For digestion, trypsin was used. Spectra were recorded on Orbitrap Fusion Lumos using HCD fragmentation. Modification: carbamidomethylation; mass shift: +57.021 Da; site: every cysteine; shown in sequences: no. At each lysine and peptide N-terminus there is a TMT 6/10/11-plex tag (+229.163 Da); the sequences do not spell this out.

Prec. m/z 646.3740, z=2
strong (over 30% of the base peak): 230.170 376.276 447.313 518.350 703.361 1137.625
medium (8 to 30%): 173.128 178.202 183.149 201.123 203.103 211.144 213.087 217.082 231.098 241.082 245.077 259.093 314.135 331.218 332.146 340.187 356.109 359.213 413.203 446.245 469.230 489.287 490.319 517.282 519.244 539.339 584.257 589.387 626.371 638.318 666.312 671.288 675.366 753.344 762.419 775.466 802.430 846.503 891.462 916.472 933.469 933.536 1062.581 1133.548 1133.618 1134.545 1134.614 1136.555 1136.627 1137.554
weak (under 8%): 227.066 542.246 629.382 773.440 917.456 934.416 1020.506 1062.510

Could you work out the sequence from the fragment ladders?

The precursor appears at m/z 646.3740 with charge 2+; its neutral mass is 1290.733 Da.

y ions: C-terminus first, starting mass water plus a proton (19.018):
y1 376.276: +357.258 = K(+229.16)
y2 490.319: +114.043 = N
y3 589.387: +99.068 = V
y4 775.466: +186.079 = W
y5 846.503: +71.037 = A
y6 933.536: +87.033 = S
Intact peptide (MH+) less the final y ion: 358.20 = E with the terminal +229.16

b ions: N-terminus first, starting mass one proton (1.007):
b1 359.213: +358.206 = E with the terminal +229.16
b2 446.245: +87.032 = S
b3 517.282: +71.037 = A
b4 703.361: +186.079 = W
b5 802.430: +99.069 = V
b6 916.472: +114.042 = N
Final b -> MH+ less water: 357.26 = K(+229.16)

Result: ESAWVNK, 1290.734 Da (calculated).

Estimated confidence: 99%
Marked peaks: 376.276 (y1), 230.170 (tag ion), 703.361 (b4), 359.213 (b1), 517.282 (b3), 802.430 (b5), 490.319 (y2), 589.387 (y3), 331.218 (a1), 933.536 (y6), 775.466 (y4), 446.245 (b2), 675.366 (a4), 916.472 (b6), 846.503 (y5), 489.287 (a3)